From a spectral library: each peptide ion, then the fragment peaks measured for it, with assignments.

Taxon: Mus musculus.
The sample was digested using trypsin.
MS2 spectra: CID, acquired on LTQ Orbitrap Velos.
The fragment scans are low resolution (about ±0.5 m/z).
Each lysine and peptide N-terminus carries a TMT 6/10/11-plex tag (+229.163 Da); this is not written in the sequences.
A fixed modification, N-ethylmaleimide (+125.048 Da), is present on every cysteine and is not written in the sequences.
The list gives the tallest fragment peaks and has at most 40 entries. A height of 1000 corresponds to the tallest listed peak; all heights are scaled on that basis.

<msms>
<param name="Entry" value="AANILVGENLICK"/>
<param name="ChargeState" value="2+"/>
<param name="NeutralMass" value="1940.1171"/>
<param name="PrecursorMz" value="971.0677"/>
<mass_to_charge>486.33 599.48 600.58 604.39 632.23 712.45 717.44 811.54 821.47 891.34 909.36 915.87 923.55 928.17 929.69 936.49 940.89 944.69 948.97 949.64 953.49 954.40 961.97 962.63 997.78 1045.24 1056.00 1065.44 1115.83 1130.55 1139.27 1167.73 1174.71 1229.74 1337.62 1342.81 1378.66 1640.79 1648.64 1783.94</mass_to_charge>
<relInt>257 315 164 423 400 527 179 553 190 269 275 188 354 222 276 178 179 313 450 250 737 993 295 200 180 173 179 186 172 1000 195 257 202 493 324 495 231 289 192 268</relInt>
<label>"b3" "b4" "b4 isotope" "y2" "" "b5" "y3" "b6" "" "" "" "" "" "" "" "" "" "y5" "" "" "" "" "precursor-H2O++" "" "b8" "" "" "" "" "y7" "" "" "" "y8" "b11" "y9" "" "y12" "" ""</label>
</msms>
P(correct): 99%

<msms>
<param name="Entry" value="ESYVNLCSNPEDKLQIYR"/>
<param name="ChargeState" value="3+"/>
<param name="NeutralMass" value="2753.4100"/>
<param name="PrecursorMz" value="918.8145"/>
<mass_to_charge>525.27 525.98 582.77 609.37 676.12 687.21 696.06 698.46 708.33 822.40 823.41 866.15 892.41 897.76 908.43 909.62 910.60 935.39 936.47 1024.29 1032.27 1049.55 1073.95 1088.69 1152.73 1154.82 1155.60 1198.81 1263.33 1290.32 1290.93 1291.83 1299.34 1300.30 1301.15 1364.62 1365.61 1366.56 1705.69 1706.62</mass_to_charge>
<relInt>688 453 272 139 112 105 284 151 170 190 111 224 109 99 128 125 167 148 138 165 177 106 203 138 303 128 133 408 198 144 177 182 647 1000 452 167 131 123 206 268</relInt>
<label>"y6++" "" "y7++ or b7++" "b3" "" "" "y9++" "" "b4" "b5" "b5 isotope" "" "" "" "" "" "y12++" "b6" "" "y14++" "b13++" "y6" "y15++" "b14++" "b15++" "" "" "y17++" "" "" "b17++" "" "" "" "" "b9" "b9 isotope" "" "b12" "b12 isotope"</label>
</msms>
P(correct): 99%

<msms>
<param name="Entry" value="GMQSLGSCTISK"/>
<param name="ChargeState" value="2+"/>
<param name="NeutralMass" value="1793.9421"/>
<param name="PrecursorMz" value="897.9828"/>
<mass_to_charge>376.33 463.33 546.31 746.41 765.71 786.06 803.27 818.31 822.11 840.76 857.99 862.60 863.89 866.02 866.85 870.81 875.80 876.53 877.37 882.91 889.21 976.17 992.70 1019.80 1036.26 1044.68 1049.38 1050.63 1097.88 1099.02 1147.30 1147.94 1162.57 1249.64 1267.64 1332.63 1637.82 1638.79 1639.69 1640.74</mass_to_charge>
<relInt>245 266 336 340 375 313 361 423 522 252 266 247 446 424 317 770 683 1000 275 335 696 313 345 419 558 252 885 344 387 250 331 279 338 381 365 279 417 333 350 360</relInt>
<label>"y1" "y2" "b3" "b5" "" "" "b6" "" "" "" "" "" "" "" "" "" "" "" "" "" "precursor-H2O++" "" "y6" "" "" "" "y7" "" "" "" "" "" "y8" "y9" "" "b10" "" "" "" ""</label>
</msms>
P(correct): 99%

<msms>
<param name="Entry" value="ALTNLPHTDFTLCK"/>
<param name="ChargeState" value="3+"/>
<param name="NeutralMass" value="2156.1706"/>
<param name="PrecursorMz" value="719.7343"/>
<mass_to_charge>376.30 474.86 488.92 534.88 539.57 587.95 596.97 597.86 604.36 605.32 629.39 630.37 638.47 656.16 656.81 661.66 670.65 672.54 676.58 692.20 699.20 699.85 701.51 705.13 708.21 712.38 714.03 742.42 743.39 768.79 787.63 818.44 819.49 891.71 965.45 966.47 1080.49 1081.55 1181.54 1182.60</mass_to_charge>
<relInt>173 156 246 118 231 261 652 134 443 126 254 144 113 150 180 203 381 138 184 120 251 226 113 363 585 157 1000 555 278 438 280 266 217 195 256 229 192 155 224 165</relInt>
<label>"y1" "" "b7++" "" "b8++" "b9-H2O++" "b9++" "" "y2" "y2 isotope" "b4" "" "" "" "" "" "b10++" "" "" "" "" "" "" "" "y9++" "" "precursor-H2O+++" "b5" "b5 isotope" "" "" "y4" "" "b13++" "y5" "" "y6" "y6 isotope" "y7" "y7 isotope"</label>
</msms>
P(correct): 98%

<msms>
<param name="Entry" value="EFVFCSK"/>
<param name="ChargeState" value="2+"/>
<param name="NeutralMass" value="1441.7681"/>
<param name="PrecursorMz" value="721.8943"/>
<mass_to_charge>230.19 331.17 343.35 359.16 376.27 463.30 478.33 506.28 577.36 605.34 642.35 671.35 689.96 691.33 700.07 700.99 704.29 706.89 707.98 710.20 713.03 752.41 838.37 839.38 911.17 912.29 937.45 938.46 959.79 980.43 1004.78 1084.53 1085.50 1213.52 1284.61 1285.57 1286.56 1287.55 1288.55 1289.55</mass_to_charge>
<relInt>241 171 80 340 149 215 160 542 194 585 118 133 214 478 133 116 96 123 112 81 398 283 1000 141 94 383 481 104 147 158 171 718 251 270 334 612 404 476 529 79</relInt>
<label>"" "a1" "" "b1" "y1" "y2" "a2" "b2" "a3" "b3" "" "" "" "y3" "" "" "" "" "" "" "precursor-H2O++" "b4" "y4" "y4 isotope" "" "" "y5" "y5 isotope" "" "b5" "" "y6" "y6 isotope" "" "" "" "" "" "" ""</label>
</msms>
P(correct): 99%

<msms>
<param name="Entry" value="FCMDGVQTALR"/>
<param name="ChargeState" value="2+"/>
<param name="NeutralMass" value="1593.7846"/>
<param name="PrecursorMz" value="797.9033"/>
<mass_to_charge>376.31 563.79 599.32 605.40 634.91 670.48 684.49 691.97 741.02 744.43 745.45 765.82 767.29 775.70 776.47 781.82 783.32 784.29 788.77 789.42 847.36 851.35 852.39 878.60 908.40 911.51 912.59 979.67 1007.41 1011.27 1012.19 1024.62 1117.74 1218.57 1420.75 1436.55 1437.74 1438.77 1439.71 1440.63</mass_to_charge>
<relInt>111 121 119 113 135 121 367 136 291 868 218 185 131 292 330 459 209 111 232 208 223 1000 129 145 124 262 142 148 153 249 126 117 158 294 157 116 237 180 178 163</relInt>
<label>"" "" "" "b2" "" "y6-NH3" "" "" "" "y7" "y7 isotope" "" "" "" "" "" "" "" "precursor-H2O++" "" "" "b4" "b4 isotope" "" "b5" "" "" "" "b6" "" "" "" "" "y10" "b10" "" "" "" "" ""</label>
</msms>
P(correct): 99%